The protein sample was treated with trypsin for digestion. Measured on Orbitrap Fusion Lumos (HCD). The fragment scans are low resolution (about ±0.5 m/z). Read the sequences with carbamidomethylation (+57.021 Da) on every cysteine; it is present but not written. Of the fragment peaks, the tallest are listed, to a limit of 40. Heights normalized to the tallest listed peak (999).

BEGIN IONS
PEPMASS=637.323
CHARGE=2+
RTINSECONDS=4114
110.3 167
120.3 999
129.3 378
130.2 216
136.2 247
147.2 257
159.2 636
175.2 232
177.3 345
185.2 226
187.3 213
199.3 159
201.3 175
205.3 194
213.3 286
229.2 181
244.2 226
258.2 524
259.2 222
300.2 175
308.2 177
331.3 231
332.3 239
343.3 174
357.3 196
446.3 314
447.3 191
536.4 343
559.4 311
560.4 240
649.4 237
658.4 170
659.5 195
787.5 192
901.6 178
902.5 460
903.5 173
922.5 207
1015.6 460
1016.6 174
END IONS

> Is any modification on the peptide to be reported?
No modifications to list.

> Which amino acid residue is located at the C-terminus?
Lysine [K].

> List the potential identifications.
GFFSWLGFGQK, probability 99%

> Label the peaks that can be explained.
[(120.3, "immonium F"), (159.2, "immonium W"), (258.2, "y2-NH3+"), (129.3, "y1-H2O+"), (177.3, "a2+"), (536.4, "y5+"), (147.2, "y1+"), (332.3, "y3+"), (649.4, "y6+"), (187.3, "b2-H2O+"), (922.5, "y8+"), (205.3, "b2+")]